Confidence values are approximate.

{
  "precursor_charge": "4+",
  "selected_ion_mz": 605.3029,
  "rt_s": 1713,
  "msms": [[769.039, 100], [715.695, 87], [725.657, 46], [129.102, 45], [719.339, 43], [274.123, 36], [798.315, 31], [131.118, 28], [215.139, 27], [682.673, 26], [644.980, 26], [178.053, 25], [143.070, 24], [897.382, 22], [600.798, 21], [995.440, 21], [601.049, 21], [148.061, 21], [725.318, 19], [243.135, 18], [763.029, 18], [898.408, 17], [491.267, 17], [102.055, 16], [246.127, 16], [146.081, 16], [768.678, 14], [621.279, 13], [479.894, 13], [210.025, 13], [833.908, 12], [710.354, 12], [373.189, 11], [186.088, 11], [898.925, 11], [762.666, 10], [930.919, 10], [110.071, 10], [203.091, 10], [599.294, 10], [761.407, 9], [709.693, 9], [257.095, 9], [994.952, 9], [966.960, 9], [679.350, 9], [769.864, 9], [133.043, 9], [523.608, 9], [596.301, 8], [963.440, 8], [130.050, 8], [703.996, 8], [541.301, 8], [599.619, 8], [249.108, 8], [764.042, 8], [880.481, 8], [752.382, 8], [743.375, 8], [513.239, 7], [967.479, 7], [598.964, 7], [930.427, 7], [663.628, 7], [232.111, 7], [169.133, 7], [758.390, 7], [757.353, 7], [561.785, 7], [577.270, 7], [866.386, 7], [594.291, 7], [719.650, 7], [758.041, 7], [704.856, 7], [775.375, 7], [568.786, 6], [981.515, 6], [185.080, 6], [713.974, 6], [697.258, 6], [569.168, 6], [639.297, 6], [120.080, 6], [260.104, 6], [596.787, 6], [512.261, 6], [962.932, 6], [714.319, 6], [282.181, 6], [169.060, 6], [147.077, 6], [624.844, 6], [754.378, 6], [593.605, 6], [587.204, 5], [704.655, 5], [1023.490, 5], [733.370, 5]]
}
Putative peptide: LC(cam)VLHEKTPVSEKVTKC(cam)C(cam)TE [99%]
Calculated mass: 2417.1753 Da
Fragment matches: {"148.06": "y1 +E", "249.11": "y2 +T", "569.17": "y4 +C(cam)C(cam)", "697.26": "y5 +K", "798.32": "y6 +T", "897.38": "y7 +V", "513.24": "y8²⁺ +K", "621.28": "y10²⁺ +SE", "719.34": "y12²⁺ +PV", "479.89": "y12³⁺", "769.86": "y13²⁺ +T", "833.91": "y14²⁺ +K", "599.29": "y15³⁺ +E", "966.96": "y16²⁺ +H", "644.98": "y16³⁺", "1023.49": "y17²⁺ +L", "682.67": "y17³⁺", "715.70": "y18³⁺ +V", "769.04": "y19³⁺ +C(cam)", "274.12": "b2 +LC(cam)", "373.19": "b3 +V", "752.38": "b6 +LHE", "880.48": "b7 +K", "981.52": "b8 +T", "491.27": "b8²⁺", "761.41": "b13²⁺", "130.05": "y1-H2O", "246.13": "a2", "600.80": "prec-H2O⁴⁺", "601.05": "prec-NH3⁴⁺", "541.30": "internal-PVSEK", "102.06": "imm E", "110.07": "imm H", "133.04": "imm C(cam)"}

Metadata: Material from Homo sapiens was analysed. Experimental condition: genotype: wild type. The samples were not digested with a protease. The peptides were measured on Orbitrap Exploris 480.